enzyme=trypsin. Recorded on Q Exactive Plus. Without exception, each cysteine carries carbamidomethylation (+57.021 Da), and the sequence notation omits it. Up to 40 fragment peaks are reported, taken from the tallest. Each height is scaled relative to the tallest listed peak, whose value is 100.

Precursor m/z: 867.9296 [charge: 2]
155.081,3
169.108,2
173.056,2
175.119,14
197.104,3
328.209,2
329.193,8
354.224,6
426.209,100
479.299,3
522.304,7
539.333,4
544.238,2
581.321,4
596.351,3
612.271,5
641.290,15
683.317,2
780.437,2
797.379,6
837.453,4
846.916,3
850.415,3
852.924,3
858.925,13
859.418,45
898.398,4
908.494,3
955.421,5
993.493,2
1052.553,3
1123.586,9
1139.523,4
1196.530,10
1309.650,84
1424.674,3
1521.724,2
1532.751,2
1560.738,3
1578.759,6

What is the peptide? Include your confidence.
RGPN(deam)GEAGSAGPSGPPGLR
ID confidence: high

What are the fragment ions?
155.081 = int GP | 173.056 = int N(deam)G | 175.119 = y1 | 197.104 = b2-NH3 | 426.209 = b4 | 522.304 = y5-NH3 | 539.333 = y5 | 596.351 = y6 | 612.271 = b6 | 683.317 = b7 | 780.437 = y8 | 837.453 = y9 | 858.925 = precursor-H2O²⁺ | 859.418 = precursor-NH3²⁺ | 898.398 = b10 | 908.494 = y10 | 955.421 = b11 | 1052.553 = y12 | 1123.586 = y13 | 1196.530 = b14 | 1309.650 = y15 | 1424.674 = y16 | 1521.724 = y17 | 1532.751 = a18 | 1560.738 = b18 | 1578.759 = y18

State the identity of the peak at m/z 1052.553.
The signal at m/z 1052.553 corresponds to y12, namely the last 12 residues (GSAGPSGPPGLR), charge 1+.

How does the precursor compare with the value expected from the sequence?
Calculated m/z 867.9295 implies an error of +0.1 ppm.

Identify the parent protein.
Collagen alpha-2(I) chain (COL1A2, O46392), residues 381 to 399.

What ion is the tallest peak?
m/z 426.209 is assigned as b4, that is, the first 4 residues (RGPN), charge 1+.